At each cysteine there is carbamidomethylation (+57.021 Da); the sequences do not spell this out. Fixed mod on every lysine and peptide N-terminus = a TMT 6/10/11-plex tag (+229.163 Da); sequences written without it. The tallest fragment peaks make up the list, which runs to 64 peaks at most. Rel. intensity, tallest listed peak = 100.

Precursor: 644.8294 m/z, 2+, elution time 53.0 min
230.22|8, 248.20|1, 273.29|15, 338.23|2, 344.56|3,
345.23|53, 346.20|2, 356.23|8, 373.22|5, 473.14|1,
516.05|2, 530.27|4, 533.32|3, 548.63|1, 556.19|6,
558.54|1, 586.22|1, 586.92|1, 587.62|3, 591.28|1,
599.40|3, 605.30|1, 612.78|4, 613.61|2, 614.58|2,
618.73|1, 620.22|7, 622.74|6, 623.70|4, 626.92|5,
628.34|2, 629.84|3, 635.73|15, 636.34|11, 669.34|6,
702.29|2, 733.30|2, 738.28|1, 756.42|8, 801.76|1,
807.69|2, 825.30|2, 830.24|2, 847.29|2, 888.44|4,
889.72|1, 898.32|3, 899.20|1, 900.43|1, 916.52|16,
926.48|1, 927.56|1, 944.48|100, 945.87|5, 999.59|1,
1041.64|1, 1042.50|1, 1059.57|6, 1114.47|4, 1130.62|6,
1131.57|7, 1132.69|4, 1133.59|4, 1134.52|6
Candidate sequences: {"DPNISCPTR": "99%"}
Mods: only the fixed ones | Precursor error: -0.1 ppm | Cleavages seen: 6 of 8 | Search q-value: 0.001 | Protein: Membrane-associated DHHC5a zinc finger protein (PAPYR_6088, A0ABQ8UJ68) | Position in protein: 1667-1675 | Protein's organism: Paratrimastix pyriformis | Precursor neutral mass: 1287.644 Da | Order taken from the database: P2-N3, P7-T8
What each peak is: y(8) (944.48); b(1) (345.23); b(6) (916.52); precursor-H2O++ (635.73); y(3)-NH3 (356.23); b(5) (756.42); y(5) (620.22); b(3) (556.19); b(4) (669.34); y(3) (373.22); a(6) (888.44); b(8) (1114.47); y(4) (533.32); y(6) (733.30)

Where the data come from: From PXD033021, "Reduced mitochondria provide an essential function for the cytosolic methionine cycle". Organism(s): Paratrimastix pyriformis. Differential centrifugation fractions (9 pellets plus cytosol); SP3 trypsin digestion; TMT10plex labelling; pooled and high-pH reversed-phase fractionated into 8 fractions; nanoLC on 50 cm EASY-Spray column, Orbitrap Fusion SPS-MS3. The sample: material: cells; tmt channels: differential centrifugation subcellular fractions (LOPIT). For digestion, trypsin was used. The measurements used Orbitrap Fusion as the mass spectrometer and CID for fragmentation. Fragment m/z values are accurate only to about 0.5.